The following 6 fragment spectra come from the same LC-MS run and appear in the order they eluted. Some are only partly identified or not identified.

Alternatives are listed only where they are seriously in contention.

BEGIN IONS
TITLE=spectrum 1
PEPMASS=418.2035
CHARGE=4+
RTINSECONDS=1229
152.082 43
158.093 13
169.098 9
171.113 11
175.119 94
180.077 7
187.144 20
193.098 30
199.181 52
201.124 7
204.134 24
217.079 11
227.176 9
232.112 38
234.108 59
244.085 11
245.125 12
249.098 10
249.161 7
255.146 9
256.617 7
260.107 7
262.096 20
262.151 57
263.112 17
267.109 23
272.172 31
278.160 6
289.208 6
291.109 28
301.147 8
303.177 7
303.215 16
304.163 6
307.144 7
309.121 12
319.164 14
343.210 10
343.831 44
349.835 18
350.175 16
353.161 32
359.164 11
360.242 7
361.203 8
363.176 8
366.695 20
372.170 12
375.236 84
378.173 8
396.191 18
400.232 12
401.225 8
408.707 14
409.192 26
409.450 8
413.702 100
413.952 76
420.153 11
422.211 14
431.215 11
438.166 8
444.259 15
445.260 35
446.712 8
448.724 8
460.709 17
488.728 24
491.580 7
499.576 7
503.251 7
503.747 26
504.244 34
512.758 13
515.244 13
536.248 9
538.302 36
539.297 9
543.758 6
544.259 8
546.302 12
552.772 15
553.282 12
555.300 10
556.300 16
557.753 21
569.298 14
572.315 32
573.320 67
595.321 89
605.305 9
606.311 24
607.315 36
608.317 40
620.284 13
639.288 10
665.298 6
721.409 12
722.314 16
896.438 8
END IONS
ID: [+42.0106]-HEEKKDEHGYISR
Certainty: 90%
Cleavages seen: 12 of 12
Explained peaks:
- 152.082: a_1
- 158.093: y_1-17
- 175.119: y_1
- 180.077: b_1
- 201.124: internal IS
- 245.125: y_2-17
- 249.098: internal EH-18
- 262.151: y_2
- 267.109: internal EH
- 291.109: b_2-18
- 309.121: b_2
- 359.164: b_8(3+)
- 366.695: y_6(2+)
- 375.236: y_3
- 378.173: b_9(3+)
- 396.191: b_6-18(2+)
- 413.702: precursor-18(4+)
- 413.952: precursor-17(4+)
- 420.153: b_3-18
- 422.211: y_7-18(2+)
- 431.215: y_7(2+)
- 438.166: b_3
- 460.709: b_7-18(2+)
- 488.728: y_8(2+)
- 538.302: y_4
- 544.259: y_9-17(2+)
- 552.772: y_9(2+)
- 557.753: b_9-18(2+)
- 595.321: y_5
- 608.317: y_10-17(2+)
- 639.288: b_10-18(2+)

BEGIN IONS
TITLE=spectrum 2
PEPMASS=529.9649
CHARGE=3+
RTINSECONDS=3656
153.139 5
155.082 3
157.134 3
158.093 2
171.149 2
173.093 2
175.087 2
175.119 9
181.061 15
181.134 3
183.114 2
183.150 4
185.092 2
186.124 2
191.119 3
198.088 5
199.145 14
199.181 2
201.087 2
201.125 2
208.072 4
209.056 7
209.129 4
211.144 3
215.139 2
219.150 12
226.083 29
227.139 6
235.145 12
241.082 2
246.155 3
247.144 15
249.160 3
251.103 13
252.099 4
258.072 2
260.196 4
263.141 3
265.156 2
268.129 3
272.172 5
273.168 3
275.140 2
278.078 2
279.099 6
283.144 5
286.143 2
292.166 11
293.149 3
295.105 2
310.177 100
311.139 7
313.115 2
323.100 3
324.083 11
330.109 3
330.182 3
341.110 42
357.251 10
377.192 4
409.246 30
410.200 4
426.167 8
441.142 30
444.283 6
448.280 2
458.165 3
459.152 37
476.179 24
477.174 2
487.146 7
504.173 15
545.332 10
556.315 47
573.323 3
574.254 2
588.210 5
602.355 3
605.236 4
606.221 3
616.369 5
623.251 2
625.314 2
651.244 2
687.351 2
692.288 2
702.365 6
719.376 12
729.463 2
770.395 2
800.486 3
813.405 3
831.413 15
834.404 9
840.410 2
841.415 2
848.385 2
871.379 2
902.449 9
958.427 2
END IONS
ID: [+57.0215]-MQKEITALAPSTIK
Certainty: 30%
Other candidates: MQK[+57.0215]EITALAPSTIK (5%)
Explained peaks under the best match:
- 260.196: y_2
- 273.168: y_5(2+)
- 448.280: y_4
- 545.332: y_5
- 574.254: b_4
- 616.369: y_6
- 687.351: b_5
- 729.463: y_7
- 770.395: b_6-18
- 800.486: y_8
- 841.415: b_7-18

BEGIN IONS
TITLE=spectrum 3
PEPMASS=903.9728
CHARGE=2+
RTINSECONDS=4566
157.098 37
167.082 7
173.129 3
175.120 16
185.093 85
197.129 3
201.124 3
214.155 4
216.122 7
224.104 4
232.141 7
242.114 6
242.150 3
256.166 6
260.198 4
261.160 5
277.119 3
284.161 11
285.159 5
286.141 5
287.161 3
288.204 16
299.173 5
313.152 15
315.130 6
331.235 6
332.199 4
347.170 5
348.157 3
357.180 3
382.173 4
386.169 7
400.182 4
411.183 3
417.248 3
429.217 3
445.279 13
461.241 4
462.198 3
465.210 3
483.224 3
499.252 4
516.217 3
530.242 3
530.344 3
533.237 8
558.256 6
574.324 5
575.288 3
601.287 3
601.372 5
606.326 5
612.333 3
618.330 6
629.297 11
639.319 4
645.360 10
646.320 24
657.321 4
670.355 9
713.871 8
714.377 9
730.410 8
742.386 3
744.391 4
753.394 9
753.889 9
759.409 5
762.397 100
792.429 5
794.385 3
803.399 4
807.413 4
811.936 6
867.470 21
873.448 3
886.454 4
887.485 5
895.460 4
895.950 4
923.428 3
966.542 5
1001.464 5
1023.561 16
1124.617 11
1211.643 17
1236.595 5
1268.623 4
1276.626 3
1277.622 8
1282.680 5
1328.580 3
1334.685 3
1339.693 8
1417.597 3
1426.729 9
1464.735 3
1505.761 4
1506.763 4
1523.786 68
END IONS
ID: [+42.0106]-AAVPSGASTGVHEALELR
Certainty: 85%
Cleavages seen: 16 of 17
Explained peaks:
- 157.098: a_2
- 167.082: b_2-18
- 175.120: y_1
- 185.093: b_2
- 197.129: internal VP
- 224.104: internal PSG-18
- 242.114: internal PSG
- 256.166: a_3
- 284.161: b_3
- 288.204: y_2
- 313.152: internal PSGA
- 400.182: internal PSGAS
- 417.248: y_3
- 601.372: y_5
- 606.326: y_11(2+)
- 639.319: b_14(2+)
- 670.355: y_13(2+)
- 713.871: y_14(2+)
- 714.377: y_14(2+) M+1
- 730.410: y_6
- 753.394: y_15-18(2+)
- 753.889: y_15-17(2+)
- 762.397: y_15(2+)
- 811.936: y_16(2+)
- 867.470: y_7
- 895.460: precursor-17(2+)
- 966.542: y_8
- 1023.561: y_9
- 1124.617: y_10
- 1211.643: y_11
- 1277.622: b_14
- 1282.680: y_12
- 1339.693: y_13
- 1426.729: y_14
- 1505.761: y_15-18
- 1506.763: y_15-17
- 1523.786: y_15

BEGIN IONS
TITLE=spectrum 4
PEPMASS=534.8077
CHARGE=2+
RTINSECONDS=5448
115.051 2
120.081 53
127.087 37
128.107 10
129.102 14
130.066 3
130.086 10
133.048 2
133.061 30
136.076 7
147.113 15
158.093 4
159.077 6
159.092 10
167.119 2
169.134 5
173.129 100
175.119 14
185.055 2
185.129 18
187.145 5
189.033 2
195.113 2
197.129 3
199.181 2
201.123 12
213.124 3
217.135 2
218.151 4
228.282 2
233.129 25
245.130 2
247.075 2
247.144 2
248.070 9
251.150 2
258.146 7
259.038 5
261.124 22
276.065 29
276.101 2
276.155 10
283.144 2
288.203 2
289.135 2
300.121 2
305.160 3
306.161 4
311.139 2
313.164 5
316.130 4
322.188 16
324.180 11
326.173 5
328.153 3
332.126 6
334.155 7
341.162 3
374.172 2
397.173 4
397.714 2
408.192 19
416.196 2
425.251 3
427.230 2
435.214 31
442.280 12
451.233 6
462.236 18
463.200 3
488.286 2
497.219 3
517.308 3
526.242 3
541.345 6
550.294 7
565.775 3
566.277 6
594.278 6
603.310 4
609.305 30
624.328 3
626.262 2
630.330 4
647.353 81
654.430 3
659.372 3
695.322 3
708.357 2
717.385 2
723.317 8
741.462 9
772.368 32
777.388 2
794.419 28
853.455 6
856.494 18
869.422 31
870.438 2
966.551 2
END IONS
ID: [+42.0106]-AVDSLVPIGR
Certainty: 35%
Explained peaks:
- 158.093: y_1-17
- 175.119: y_1
- 185.129: a_2
- 195.113: b_2-18
- 213.124: b_2
- 328.153: b_3
- 397.173: b_4-18
- 425.251: y_4-17
- 442.280: y_4
- 541.345: y_5
- 654.430: y_6
- 741.462: y_7
- 856.494: y_8

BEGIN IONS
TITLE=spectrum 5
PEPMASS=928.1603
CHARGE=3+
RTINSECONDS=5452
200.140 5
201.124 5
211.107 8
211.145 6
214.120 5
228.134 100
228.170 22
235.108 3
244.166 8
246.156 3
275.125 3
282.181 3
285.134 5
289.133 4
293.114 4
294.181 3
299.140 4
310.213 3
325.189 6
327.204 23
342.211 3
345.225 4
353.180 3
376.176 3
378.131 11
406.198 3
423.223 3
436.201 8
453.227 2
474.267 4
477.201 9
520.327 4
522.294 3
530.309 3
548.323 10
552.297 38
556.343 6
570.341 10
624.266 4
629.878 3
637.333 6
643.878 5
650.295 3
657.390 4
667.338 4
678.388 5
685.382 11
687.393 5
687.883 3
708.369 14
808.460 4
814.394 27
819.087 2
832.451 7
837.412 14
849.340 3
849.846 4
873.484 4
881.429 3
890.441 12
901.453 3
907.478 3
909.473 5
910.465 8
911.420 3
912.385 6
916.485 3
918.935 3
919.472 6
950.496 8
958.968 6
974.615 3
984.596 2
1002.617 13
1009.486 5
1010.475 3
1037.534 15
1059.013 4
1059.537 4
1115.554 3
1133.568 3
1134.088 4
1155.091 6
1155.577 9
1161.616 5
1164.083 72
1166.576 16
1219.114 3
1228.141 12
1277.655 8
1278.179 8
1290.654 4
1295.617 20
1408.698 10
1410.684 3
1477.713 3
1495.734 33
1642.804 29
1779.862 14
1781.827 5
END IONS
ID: INVKPLVTHHFSIEESLEAYEVAR selected as M+1
Certainty: 99%
Cleavages seen: 21 of 23
Explained peaks:
- 200.140: a_2
- 201.124: internal VT
- 211.107: b_2-17
- 211.145: internal PL
- 214.120: internal NV
- 228.134: b_2
- 228.170: internal VK
- 235.108: internal FS
- 246.156: y_2
- 275.125: internal HH
- 285.134: internal HF
- 293.114: internal YE
- 310.213: internal PLV
- 327.204: b_3
- 345.225: y_3
- 376.176: internal THH
- 474.267: y_4
- 548.323: internal PLVTH
- 570.341: b_10(2+)
- 637.333: y_5
- 643.878: b_11(2+)
- 678.388: b_12-18(2+)
- 685.382: internal PLVTHH
- 687.393: b_12(2+)
- 708.369: y_6
- 808.460: b_14(2+)
- 837.412: y_7
- 881.429: y_15-18(2+)
- 890.441: y_15(2+)
- 907.478: b_16-18(2+)
- 916.485: b_16(2+)
- 950.496: y_8
- 958.968: y_16(2+)
- 974.615: a_9
- 984.596: b_9-18
- 1002.617: b_9
- 1009.486: y_17(2+)
- 1037.534: y_9
- 1059.013: y_18(2+)
- 1115.554: y_19(2+)
- 1155.091: y_20-18(2+)
- 1155.577: y_20-17(2+)
- 1164.083: y_20(2+)
- 1166.576: y_10
- 1219.114: b_21(2+)
- 1228.141: y_21(2+)
- 1277.655: y_22(2+)
- 1295.617: y_11
- 1408.698: y_12
- 1477.713: y_13-18
- 1495.734: y_13
- 1642.804: y_14
- 1779.862: y_15

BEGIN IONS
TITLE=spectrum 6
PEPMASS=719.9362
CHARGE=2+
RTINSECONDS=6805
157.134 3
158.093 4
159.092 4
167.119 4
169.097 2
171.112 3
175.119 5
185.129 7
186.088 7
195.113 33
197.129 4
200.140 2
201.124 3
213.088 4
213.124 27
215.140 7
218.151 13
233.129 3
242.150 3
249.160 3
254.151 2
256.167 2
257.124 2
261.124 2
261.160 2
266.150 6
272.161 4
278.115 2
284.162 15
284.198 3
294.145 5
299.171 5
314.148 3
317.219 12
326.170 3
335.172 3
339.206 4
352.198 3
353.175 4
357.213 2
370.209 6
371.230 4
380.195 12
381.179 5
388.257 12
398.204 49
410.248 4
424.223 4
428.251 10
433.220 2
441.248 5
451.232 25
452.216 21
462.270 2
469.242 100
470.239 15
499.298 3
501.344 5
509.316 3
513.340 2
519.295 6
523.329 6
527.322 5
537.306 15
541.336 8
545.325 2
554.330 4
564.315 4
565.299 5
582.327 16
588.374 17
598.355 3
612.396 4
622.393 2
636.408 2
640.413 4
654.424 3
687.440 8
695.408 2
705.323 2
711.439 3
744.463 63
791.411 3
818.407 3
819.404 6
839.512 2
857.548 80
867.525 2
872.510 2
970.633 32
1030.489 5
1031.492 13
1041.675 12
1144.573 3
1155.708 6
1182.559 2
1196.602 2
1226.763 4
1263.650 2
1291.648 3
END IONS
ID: [+42.0106]-LGANAILGVSLAVAK
Certainty: 55%
Explained peaks:
- 158.093: internal AN-28
- 171.112: internal LG
- 185.129: a_2
- 186.088: internal AN
- 195.113: b_2-18
- 200.140: y_2-18
- 201.124: y_2-17
- 213.124: b_2
- 218.151: y_2
- 242.150: internal AVA
- 254.151: internal SLA-18
- 256.167: a_3
- 257.124: internal ANA
- 266.150: b_3-18
- 272.161: internal SLA
- 284.162: b_3
- 284.198: internal ILG
- 299.171: internal NAI
- 314.148: internal GANA
- 317.219: y_3
- 357.213: internal LGVS
- 370.209: a_4
- 371.230: y_4-17
- 380.195: b_4-18
- 381.179: b_4-17
- 388.257: y_4
- 398.204: b_4
- 441.248: a_5
- 451.232: b_5-18
- 452.216: b_5-17
- 469.242: b_5
- 501.344: y_5
- 554.330: a_6
- 564.315: b_6-18
- 565.299: b_6-17
- 582.327: b_6
- 588.374: y_6
- 687.440: y_7
- 695.408: b_7
- 744.463: y_8
- 857.548: y_9
- 970.633: y_10
- 1041.675: y_11
- 1155.708: y_12

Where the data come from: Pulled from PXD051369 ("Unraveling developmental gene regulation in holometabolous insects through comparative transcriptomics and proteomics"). The sample derives from Bombyx mori. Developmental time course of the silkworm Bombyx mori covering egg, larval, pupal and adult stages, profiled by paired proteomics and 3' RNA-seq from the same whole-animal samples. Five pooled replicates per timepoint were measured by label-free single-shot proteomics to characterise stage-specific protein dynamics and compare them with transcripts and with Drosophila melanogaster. Sample details: material: whole animal; time: pupa, day 3 post-pupation; stage: pupa. Enzymatic digestion was performed using trypsin. Instrument: Orbitrap Exploris 480 (fragmentation by HCD).